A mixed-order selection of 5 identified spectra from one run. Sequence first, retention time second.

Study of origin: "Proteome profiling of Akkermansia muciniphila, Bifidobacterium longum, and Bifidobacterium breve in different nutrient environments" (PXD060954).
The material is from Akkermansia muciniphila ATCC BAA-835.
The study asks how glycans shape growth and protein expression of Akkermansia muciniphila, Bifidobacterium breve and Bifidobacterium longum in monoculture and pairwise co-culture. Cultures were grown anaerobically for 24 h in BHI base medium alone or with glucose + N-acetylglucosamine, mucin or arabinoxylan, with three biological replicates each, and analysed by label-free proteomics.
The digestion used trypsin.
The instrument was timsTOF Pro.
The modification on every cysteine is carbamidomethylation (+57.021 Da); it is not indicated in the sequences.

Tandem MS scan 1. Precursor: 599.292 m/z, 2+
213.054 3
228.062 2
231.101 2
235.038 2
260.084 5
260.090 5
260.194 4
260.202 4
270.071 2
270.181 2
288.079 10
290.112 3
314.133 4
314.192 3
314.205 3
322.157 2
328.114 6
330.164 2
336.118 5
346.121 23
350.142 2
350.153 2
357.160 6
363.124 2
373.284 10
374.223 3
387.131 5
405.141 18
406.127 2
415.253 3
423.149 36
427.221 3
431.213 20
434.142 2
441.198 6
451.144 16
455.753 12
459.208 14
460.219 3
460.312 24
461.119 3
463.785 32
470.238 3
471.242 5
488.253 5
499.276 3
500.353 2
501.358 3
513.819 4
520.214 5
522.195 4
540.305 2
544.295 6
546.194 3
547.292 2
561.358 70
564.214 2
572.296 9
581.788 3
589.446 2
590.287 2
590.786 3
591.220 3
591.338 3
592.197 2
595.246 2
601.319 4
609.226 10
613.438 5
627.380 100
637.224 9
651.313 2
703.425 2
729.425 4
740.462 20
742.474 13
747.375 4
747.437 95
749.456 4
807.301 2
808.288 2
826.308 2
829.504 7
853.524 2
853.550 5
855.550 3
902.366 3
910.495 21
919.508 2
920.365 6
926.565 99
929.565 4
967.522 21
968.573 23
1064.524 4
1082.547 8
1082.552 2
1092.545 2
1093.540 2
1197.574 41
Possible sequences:
  DN[Deamidated]GYWTSLLK (very high)
Peaks accounted for: 213.054 -> b2-H2O, 260.090 -> a3, 260.194 -> y2, 270.071 -> b3-H2O, 288.079 -> b3, 314.205 -> SLL internal, 336.118 -> N[Deamidated]GY internal, 373.284 -> y3, 374.223 -> y6++, 415.253 -> TSLL internal, 423.149 -> a4, 451.144 -> b4, 455.753 -> y7++, 460.312 -> y4, 522.195 -> N[Deamidated]GYW internal, 561.358 -> y5, 590.287 -> parent-H2O++, 590.786 -> parent-NH3++, 609.226 -> a5, 637.224 -> b5, 729.425 -> y6-H2O, 747.437 -> y6, 807.301 -> b7-H2O, 910.495 -> y7, 920.365 -> b8-H2O, 967.522 -> y8, 1064.524 -> y9-H2O, 1082.552 -> y9, 1197.574 -> parent
Retention time: 21.5 min

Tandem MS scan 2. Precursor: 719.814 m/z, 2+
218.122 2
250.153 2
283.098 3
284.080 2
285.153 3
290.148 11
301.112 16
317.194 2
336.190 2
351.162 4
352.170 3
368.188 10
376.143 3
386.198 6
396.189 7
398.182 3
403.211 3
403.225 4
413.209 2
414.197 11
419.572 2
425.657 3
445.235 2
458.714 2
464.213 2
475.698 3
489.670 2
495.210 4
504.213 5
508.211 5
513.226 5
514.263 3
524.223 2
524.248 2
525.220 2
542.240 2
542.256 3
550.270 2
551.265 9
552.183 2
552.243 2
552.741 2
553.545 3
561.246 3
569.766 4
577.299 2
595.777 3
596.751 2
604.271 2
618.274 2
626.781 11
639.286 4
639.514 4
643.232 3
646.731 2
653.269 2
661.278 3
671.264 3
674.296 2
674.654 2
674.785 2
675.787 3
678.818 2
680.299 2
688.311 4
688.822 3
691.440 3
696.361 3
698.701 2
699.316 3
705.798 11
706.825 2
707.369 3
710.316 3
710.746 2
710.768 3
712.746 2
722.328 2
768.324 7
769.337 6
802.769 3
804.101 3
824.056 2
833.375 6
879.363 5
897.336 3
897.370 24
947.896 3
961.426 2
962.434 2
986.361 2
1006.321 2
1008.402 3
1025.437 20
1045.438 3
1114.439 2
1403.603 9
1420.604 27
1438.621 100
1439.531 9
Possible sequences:
  EGNLQEW[Dioxidation]M[Oxidation]IDR (high)
Peaks accounted for: 285.153 -> GNL internal, 290.148 -> y2, 301.112 -> b3, 386.198 -> y3-NH3, 396.189 -> b4-H2O, 403.225 -> y3, 414.197 -> b4, 504.213 -> y7-H2O++, 513.226 -> y7++, 514.263 -> a5, 524.248 -> b5-H2O, 542.256 -> b5, 550.270 -> y4, 561.246 -> y8-NH3++, 569.766 -> y8++, 618.274 -> y9-NH3++, 626.781 -> y9++, 768.324 -> y5, 833.375 -> y6-CH4SO, 879.363 -> y6-H2O, 897.370 -> y6, 1008.402 -> y7-NH3, 1025.437 -> y7, 1438.621 -> parent
Retention time: 14.6 min

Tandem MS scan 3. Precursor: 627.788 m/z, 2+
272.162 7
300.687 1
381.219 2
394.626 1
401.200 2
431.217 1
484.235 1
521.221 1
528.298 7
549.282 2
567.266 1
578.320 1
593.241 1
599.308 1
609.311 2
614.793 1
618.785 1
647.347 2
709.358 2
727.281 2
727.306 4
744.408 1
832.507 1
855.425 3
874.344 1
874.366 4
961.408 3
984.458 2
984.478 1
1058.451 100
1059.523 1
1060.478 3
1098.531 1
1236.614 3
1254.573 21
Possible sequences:
  PVPSFCMFGGR (very high)
Peaks accounted for: 381.219 -> b4, 521.221 -> y9-NH3++, 567.266 -> y5, 618.785 -> parent-H2O++, 727.306 -> y6, 874.366 -> y7, 961.408 -> y8, 1058.451 -> y9, 1254.573 -> parent
Retention time: 20.1 min

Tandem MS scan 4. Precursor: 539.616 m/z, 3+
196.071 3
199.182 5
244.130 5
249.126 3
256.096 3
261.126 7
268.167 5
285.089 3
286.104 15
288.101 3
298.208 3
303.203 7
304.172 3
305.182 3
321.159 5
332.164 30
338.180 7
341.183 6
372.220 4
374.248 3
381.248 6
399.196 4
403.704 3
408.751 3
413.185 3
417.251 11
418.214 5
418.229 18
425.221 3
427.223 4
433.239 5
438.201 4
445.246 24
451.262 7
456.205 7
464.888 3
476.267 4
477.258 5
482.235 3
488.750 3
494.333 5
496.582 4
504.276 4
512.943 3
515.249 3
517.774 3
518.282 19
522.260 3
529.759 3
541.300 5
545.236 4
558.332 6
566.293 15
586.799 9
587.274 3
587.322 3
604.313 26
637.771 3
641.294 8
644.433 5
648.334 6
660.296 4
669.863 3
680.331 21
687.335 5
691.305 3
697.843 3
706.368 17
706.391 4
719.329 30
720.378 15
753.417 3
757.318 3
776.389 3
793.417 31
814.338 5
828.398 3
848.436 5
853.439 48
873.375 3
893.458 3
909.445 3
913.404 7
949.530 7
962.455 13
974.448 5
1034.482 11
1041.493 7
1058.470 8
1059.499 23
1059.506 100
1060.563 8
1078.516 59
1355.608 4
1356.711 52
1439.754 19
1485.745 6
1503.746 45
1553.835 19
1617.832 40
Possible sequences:
  IM[Oxidation]ALIPDKDWN[Deamidated]GVK (very high)
Peaks accounted for: 261.126 -> b2, 268.167 -> b3-CH4SO, 303.203 -> y3, 304.172 -> a3, 332.164 -> b3, 341.183 -> PDK internal, 381.248 -> b4-CH4SO, 417.251 -> a4, 418.229 -> y4, 445.246 -> b4, 456.205 -> PDKD internal, 494.333 -> b5-CH4SO, 518.282 -> parent-CH4SO+++, 545.236 -> DKDW internal, 558.332 -> b5, 586.799 -> y10++, 587.274 -> y5-NH3, 604.313 -> y5, 669.863 -> y12-H2O++, 719.329 -> y6, 757.318 -> PDKDWN[Deamidated] internal, 949.530 -> b9-CH4SO, 962.455 -> y8, 1041.493 -> y9-H2O, 1059.506 -> y9, 1356.711 -> y12, 1439.754 -> y13-CH4SO, 1485.745 -> y13-H2O, 1503.746 -> y13
Retention time: 17.0 min

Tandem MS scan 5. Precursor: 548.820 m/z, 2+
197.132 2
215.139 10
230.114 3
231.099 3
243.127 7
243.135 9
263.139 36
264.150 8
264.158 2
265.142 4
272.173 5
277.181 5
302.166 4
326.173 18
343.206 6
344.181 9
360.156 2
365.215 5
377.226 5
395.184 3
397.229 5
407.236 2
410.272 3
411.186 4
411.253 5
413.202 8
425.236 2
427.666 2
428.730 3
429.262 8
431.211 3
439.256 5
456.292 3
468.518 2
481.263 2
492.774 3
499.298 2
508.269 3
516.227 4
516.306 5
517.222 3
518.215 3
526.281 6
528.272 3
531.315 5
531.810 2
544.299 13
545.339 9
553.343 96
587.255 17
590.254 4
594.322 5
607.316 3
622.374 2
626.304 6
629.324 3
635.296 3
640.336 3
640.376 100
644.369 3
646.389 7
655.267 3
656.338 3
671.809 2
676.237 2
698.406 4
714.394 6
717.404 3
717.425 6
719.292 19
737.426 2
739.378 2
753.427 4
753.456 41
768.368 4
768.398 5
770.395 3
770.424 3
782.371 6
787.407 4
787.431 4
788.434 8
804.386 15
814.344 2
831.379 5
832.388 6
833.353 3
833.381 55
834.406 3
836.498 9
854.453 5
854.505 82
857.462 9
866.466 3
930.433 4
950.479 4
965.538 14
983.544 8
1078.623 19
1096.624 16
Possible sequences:
  LETLSPLAPR (very high)
Peaks accounted for: 215.139 -> a2, 231.099 -> ET internal, 243.135 -> b2, 272.173 -> y2, 277.181 -> y5++, 326.173 -> b3-H2O, 343.206 -> y3, 344.181 -> b3, 431.211 -> ETLS internal, 439.256 -> b4-H2O, 456.292 -> y4, 526.281 -> b5-H2O, 544.299 -> b5, 553.343 -> y5, 622.374 -> y6-H2O, 640.376 -> y6, 753.456 -> y7, 836.498 -> y8-H2O, 854.505 -> y8, 965.538 -> y9-H2O, 983.544 -> y9
Retention time: 20.8 min